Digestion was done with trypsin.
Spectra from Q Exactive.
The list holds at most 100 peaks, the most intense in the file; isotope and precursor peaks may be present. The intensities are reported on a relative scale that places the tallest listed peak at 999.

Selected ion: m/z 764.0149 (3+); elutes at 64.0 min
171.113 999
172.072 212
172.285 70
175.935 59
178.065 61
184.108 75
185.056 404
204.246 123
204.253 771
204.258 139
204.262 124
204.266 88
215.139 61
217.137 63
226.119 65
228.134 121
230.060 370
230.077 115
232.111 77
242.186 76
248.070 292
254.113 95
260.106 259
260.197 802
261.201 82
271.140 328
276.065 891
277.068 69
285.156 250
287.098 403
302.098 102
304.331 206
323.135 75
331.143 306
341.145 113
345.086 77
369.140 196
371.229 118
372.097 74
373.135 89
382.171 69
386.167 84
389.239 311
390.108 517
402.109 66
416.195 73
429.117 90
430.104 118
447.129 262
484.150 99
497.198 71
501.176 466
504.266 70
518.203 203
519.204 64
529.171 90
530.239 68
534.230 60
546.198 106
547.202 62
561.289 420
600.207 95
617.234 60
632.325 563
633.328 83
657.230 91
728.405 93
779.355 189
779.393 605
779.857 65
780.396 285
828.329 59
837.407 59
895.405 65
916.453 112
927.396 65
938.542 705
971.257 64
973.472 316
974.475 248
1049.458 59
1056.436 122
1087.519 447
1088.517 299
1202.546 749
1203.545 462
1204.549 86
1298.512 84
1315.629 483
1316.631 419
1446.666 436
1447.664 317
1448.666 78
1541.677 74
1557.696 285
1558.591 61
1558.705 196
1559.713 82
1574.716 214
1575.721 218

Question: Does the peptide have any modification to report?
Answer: Yes, record carbamidomethylation on C3.

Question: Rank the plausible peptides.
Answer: AVC(+57.02)DNGVQMIDNGHFAGDEIK
ID confidence: confident, 99%
Other possibilities: none close

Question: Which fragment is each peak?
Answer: 260.197 [y2+], 389.239 [y3+], 504.266 [y4+], 561.289 [y5+], 632.325 [y6+], 779.393 [y7+], 916.453 [y8+], 973.472 [y9+], 1087.519 [y10+], 1202.546 [y11+], 1315.629 [y12+], 1446.666 [y13+], 1574.716 [y14+], 837.407 [y15++], 171.113 [b2+], 331.143 [b3+], 617.234 [b6+], 242.186 [y2-H2O+], 371.229 [y3-H2O+], 1557.696 [y14-NH3+], 779.355 [y14-NH3++], 600.207 [b6-NH3+], 172.072 [int(NG)], 228.134 [int(VQ)], 230.077 [int(DN)], 232.111 [int(VC(+57.02)-CO)], 248.070 [int(C(+57.02)D-CO)], 260.106 [int(VC(+57.02))], 271.140 [int(NGV)], 276.065 [int(C(+57.02)D)], 285.156 [int(GVQ)], 287.098 [int(DNG)], 302.098 [int(GDE)], 373.135 [int(AGDE)], 386.167 [int(DNGV)], 390.108 [int(C(+57.02)DN)], 416.195 [int(GVQM)], 447.129 [int(C(+57.02)DNG)], 261.201 [y2+ iso1], 277.068 [int(C(+57.02)D) iso1], 633.328 [y6+ iso1], 779.857 [y14-NH3++ iso1], 780.396 [y7+ iso1], 974.475 [y9+ iso1], 1088.517 [y10+ iso1], 1203.545 [y11+ iso1], 1204.549 [y11+ iso2], 1316.631 [y12+ iso1], 1447.664 [y13+ iso1], 1448.666 [y13+ iso2], 1558.705 [y14-NH3+ iso1], 1559.713 [y14-NH3+ iso2], 1575.721 [y14+ iso1]

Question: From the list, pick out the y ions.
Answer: y2, y3, y4, y5, y6, y7, y8, y9, y10, y11, y12, y13, y14 and y15.